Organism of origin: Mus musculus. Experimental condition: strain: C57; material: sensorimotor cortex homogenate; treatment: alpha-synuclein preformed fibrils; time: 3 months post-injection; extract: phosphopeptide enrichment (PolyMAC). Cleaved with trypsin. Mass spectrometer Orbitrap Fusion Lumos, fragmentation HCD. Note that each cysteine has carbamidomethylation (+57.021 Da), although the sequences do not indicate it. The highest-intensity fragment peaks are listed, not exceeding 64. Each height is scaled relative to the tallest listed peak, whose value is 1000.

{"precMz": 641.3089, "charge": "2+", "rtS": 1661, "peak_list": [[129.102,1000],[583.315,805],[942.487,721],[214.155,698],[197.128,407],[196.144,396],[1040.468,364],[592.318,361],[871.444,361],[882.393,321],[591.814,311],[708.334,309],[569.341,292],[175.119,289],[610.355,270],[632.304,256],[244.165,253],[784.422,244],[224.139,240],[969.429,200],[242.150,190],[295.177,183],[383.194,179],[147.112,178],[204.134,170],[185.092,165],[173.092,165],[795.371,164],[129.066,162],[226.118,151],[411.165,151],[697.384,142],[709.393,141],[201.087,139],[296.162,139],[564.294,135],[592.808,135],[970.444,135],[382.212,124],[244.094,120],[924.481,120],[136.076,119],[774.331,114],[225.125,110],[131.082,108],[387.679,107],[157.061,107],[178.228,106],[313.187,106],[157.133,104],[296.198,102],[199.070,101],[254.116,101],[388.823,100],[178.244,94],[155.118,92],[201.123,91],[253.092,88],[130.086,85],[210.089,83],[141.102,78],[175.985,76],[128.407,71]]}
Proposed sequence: QIASSSPSLS[+79.9663]PK
Conf.: 0.60
Competing matches: QIASSSPS[+79.9663]LSPK (0.35)
These differ only in where the modification sits.
Fragment matches (top candidate): 147.112 = y1, 244.165 = y2, 411.165 = y3, 708.334 = y6, 795.371 = y7, 882.393 = y8, 969.429 = y9, 1040.468 = y10, 242.150 = b2, 313.187 = b3, 871.444 = b9, 129.102 = y1-H2O, 130.086 = y1-NH3, 610.355 = y6-H3PO4, 697.384 = y7-H3PO4, 784.422 = y8-H3PO4, 942.487 = y10-H3PO4, 224.139 = b2-H2O, 225.125 = b2-NH3, 295.177 = b3-H2O, 296.162 = b3-NH3, 382.212 = b4-H2O, 383.194 = b4-NH3, 214.155 = a2, 592.318 = precursor-H3PO4^2, 632.304 = precursor-H2O^2, 185.092 = internal SP, 201.123 = internal SL